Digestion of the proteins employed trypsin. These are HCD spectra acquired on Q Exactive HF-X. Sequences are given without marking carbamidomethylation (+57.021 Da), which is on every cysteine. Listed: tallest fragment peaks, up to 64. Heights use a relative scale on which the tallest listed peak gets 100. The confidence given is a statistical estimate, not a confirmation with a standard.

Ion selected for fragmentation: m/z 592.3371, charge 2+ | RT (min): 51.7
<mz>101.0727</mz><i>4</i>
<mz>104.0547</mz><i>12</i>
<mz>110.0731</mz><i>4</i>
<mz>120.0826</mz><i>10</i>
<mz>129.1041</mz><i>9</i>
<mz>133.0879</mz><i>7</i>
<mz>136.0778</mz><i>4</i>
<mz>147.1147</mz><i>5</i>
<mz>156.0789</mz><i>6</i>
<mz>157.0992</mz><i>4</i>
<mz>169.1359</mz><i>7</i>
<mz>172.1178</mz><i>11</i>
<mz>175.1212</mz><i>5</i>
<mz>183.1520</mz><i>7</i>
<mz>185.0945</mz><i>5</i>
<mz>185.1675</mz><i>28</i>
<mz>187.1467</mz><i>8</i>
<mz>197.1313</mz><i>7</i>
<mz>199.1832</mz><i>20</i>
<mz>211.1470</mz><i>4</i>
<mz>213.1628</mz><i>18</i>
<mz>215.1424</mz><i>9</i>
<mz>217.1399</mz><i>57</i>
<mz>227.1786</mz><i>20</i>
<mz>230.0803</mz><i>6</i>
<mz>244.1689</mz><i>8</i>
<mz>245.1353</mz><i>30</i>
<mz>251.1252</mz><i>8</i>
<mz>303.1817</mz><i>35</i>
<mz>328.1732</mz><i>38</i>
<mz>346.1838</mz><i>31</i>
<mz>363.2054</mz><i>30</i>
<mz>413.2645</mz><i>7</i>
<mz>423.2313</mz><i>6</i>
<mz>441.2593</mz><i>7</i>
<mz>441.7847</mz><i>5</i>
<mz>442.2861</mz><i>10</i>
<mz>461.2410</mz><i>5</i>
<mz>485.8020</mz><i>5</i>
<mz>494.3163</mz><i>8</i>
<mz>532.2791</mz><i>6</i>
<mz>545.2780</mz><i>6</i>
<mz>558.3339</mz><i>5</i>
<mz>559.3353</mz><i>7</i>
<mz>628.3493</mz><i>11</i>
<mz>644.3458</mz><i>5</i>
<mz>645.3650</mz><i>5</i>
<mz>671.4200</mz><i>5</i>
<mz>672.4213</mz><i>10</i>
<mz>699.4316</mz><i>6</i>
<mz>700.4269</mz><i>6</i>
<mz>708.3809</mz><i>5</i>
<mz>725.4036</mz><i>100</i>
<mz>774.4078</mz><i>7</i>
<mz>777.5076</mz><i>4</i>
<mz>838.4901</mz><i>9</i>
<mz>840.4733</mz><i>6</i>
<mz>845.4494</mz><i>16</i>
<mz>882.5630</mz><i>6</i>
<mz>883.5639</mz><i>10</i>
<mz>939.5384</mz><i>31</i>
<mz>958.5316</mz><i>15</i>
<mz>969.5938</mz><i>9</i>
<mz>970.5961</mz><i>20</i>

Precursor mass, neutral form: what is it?
(m/z − 1.00728) × 2 = 1182.660 Da.

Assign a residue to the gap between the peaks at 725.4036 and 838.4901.
Gap 113.0865: leucine or isoleucine (L/I), residue mass 113.0841.

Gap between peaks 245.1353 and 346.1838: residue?
The interval measures 101.0485 and matches threonine (T), residue mass 101.0477.

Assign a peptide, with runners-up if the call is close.
MITLPPLDQR (0.99)

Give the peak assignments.
imm Q = 101.0727, imm M = 104.0547, y1 = 175.1212, internal LP-CO = 183.1520, internal IT-CO = 187.1467, internal IT-H2O = 197.1313, internal LP = 211.1470, internal IT = 215.1424, a2 = 217.1399, b2 = 245.1353, y2 = 303.1817, b3-H2O = 328.1732, b3 = 346.1838, y6++ = 363.2054, internal PPLD = 423.2313, b4-H2O = 441.2593, y5 = 628.3493, y6-NH3 = 708.3809, y6 = 725.4036, y7 = 838.4901, y8 = 939.5384

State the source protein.
Sigma 54-interacting transcriptional regulator (RAK27_08320, A0AAW9JYE9, Carnobacterium maltaromaticum), residues 231 to 240.

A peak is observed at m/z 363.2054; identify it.
m/z 363.2054 = y6++; the last 6 residues (PPLDQR), charge 2+.

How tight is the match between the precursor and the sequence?
The m/z should be 592.3288 in theory, so the error is +14.0 ppm.

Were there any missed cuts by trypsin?
None.